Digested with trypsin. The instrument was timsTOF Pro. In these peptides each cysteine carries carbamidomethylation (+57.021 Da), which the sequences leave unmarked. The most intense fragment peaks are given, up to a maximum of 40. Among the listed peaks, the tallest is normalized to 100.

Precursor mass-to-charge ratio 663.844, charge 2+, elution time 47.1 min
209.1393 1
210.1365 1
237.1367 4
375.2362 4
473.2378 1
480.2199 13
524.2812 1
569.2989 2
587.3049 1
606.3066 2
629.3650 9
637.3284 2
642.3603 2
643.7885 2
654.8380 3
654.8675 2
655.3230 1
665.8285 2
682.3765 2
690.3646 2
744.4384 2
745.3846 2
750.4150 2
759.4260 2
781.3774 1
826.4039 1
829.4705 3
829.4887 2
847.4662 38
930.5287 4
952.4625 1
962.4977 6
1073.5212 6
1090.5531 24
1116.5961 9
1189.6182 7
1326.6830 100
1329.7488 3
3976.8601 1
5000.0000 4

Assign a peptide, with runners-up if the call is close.
HVQDPIFDSLR
Certainty: very high, 99%
Other contenders: none found

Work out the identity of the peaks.
375.2362 [y3]; 637.3284 [y5]; 750.4150 [y6]; 847.4662 [y7]; 962.4977 [y8]; 1090.5531 [y9]; 1189.6182 [y10]; 237.1367 [b2]; 480.2199 [b4]; 690.3646 [b6]; 952.4625 [b8]; 473.2378 [y4-NH3]; 829.4705 [y7-H2O]; 1073.5212 [y9-NH3]; 209.1393 [a2]; 654.8380 [prec-H2O++]; 655.3230 [prec-NH3++]; 1326.6830 [prec]

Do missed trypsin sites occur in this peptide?
Missed sites: 0.

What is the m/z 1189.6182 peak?
The ion at m/z 1189.6182 is y10, corresponding to the last 10 residues (VQDPIFDSLR), charge 1+.